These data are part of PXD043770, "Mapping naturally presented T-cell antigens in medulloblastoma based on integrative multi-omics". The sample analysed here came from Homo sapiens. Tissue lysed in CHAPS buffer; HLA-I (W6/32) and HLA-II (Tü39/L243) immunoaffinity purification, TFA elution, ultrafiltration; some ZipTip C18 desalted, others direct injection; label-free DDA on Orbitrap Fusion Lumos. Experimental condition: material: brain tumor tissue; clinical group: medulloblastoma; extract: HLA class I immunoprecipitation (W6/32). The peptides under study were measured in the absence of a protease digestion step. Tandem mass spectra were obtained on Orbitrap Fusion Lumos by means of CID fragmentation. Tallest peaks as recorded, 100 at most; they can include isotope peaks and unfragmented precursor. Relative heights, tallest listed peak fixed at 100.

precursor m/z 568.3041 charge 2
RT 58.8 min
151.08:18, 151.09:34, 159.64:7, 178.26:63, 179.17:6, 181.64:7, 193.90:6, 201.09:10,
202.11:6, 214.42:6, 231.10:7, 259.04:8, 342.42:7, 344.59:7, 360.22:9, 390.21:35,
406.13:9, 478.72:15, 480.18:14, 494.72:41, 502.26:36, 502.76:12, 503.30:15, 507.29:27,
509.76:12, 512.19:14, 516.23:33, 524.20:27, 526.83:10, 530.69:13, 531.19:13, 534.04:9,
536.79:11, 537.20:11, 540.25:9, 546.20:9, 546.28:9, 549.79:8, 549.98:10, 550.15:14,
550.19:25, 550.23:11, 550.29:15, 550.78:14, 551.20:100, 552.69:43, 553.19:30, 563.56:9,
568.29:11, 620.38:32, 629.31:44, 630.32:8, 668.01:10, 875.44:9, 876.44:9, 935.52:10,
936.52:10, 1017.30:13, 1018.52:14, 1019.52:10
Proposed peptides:
  AETDVLFNKV | confident, 99%
Calculated mass: 1134.5921 Da; Matched intensity: 26%; Bond coverage: 5 of 9; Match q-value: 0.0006; Organism: Homo sapiens
Ion assignments: 360.22 = y3, 507.29 = y4, 620.38 = y5, 935.52 = y8, 201.09 = b2, 516.23 = b5, 629.31 = b6, 1018.52 = b9, 509.76 = b9²⁺, 390.21 = int FNK, 503.30 = int LFNK, 630.32 = b6 iso1, 936.52 = y8 iso1, 1019.52 = b9 iso1